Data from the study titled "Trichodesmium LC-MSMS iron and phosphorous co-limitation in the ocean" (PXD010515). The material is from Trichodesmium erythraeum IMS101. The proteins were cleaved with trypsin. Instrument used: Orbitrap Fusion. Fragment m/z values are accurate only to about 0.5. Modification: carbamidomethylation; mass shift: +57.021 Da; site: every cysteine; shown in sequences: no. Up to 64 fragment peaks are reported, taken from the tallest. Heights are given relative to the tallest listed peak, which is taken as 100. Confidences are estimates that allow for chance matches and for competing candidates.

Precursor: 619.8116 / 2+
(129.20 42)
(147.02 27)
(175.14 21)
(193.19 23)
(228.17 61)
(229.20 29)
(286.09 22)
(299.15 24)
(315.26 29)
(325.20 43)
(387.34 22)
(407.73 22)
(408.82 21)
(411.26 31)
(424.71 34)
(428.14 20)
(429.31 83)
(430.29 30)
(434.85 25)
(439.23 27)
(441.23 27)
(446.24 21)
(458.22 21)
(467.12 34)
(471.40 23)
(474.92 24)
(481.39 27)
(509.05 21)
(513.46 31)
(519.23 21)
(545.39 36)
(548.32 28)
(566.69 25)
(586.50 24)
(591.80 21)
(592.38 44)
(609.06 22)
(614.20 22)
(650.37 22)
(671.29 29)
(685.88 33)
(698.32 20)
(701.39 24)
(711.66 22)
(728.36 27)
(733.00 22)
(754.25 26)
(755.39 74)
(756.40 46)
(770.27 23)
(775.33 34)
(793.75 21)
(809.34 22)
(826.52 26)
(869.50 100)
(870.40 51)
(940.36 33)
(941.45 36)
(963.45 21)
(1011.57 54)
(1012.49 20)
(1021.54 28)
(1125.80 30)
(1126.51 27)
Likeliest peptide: INAANYYGGPAK
P(correct): 99%
Modifications: none
Molecular formula: C56H83N15O17
Theoretical neutral mass: 1237.6091 Da
Mass error: -0.4 ppm
Explained intensity: 38%
Backbone bonds with an ion: 8 of 11
Protein match: Cell envelope-related transcriptional attenuator (Tery_2604, Q111M5)
Position in protein: 166-177
Species: Trichodesmium erythraeum
Precursor neutral mass: 1237.609 Da
Order taken from the database: I1-N2, A11-K12
Ion assignments: 869.50 (y8+) | 429.31 (y5+) | 755.39 (y7+) | 228.17 (b2+) | 1011.57 (y10+) | 870.40 (y8+ isotope) | 756.40 (y7+ isotope) | 592.38 (y6+) | 129.20 (y1-H2O+) | 940.36 (y9+) | 411.26 (y5-H2O+) | 430.29 (y5+ isotope) | 315.26 (y3+) | 1021.54 (b10+) | 299.15 (b3+) | 1012.49 (y10+ isotope)